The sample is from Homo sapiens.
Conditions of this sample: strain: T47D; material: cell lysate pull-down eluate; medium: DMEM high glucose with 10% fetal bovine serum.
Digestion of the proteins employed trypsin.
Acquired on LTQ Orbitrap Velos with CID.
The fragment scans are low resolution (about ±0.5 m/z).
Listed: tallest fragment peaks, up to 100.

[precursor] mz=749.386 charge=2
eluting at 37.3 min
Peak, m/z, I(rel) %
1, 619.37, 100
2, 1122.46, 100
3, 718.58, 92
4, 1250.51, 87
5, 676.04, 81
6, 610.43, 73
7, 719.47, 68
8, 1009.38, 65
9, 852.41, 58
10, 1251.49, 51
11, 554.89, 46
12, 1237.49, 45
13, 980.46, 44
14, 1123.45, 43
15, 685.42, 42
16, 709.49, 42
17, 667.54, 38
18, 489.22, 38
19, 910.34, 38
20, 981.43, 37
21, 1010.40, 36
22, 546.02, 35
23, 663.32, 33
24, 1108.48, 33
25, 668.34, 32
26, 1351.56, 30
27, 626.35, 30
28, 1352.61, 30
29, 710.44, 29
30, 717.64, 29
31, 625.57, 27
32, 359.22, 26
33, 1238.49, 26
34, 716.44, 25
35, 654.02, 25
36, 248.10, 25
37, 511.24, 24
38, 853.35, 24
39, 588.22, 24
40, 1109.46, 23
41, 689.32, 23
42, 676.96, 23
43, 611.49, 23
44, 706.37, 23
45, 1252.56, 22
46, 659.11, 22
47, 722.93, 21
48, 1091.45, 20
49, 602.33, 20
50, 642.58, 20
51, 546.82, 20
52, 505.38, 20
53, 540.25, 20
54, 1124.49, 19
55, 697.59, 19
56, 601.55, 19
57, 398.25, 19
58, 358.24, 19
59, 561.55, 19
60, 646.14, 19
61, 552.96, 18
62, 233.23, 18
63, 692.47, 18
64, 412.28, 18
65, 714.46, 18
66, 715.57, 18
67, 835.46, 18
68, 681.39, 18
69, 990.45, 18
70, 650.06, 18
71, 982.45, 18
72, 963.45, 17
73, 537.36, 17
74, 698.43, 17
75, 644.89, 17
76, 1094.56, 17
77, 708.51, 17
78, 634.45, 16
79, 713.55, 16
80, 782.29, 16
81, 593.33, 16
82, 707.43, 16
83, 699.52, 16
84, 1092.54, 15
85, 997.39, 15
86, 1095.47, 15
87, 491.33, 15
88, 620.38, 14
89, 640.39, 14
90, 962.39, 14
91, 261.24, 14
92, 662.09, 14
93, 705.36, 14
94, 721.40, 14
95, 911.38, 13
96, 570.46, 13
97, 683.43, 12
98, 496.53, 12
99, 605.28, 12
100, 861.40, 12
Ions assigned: b(5) 619.37, b(10)^2 554.89, y(12)^2 685.42, b(8) 910.34, b(10) 1108.48, b(12) 1351.56, b(12)+i 1352.61, b(6) 716.44, y(5) 588.22, b(10)+i 1109.46, b(10)-NH3 1091.45, b(5)-NH3 602.33, b(7)-H2O 835.46, b(9)-NH3 990.45, y(7) 782.29, b(10)-NH3+i 1092.54, y(4) 491.33, b(5)+i 620.38, b(8)+i 911.38, y(8)-H2O 861.40
Putative IDs:
* KEHHSPHGPTRSK, probability 95%
Modifications: none | Backbone bonds with an ion: 7 of 12 | Source protein: Reticulon-4 receptor-like 1 (RTN4RL1, Q86UN2) | Position in protein: 327-339 | Organism: Homo sapiens | Observed mass: 1496.757 Da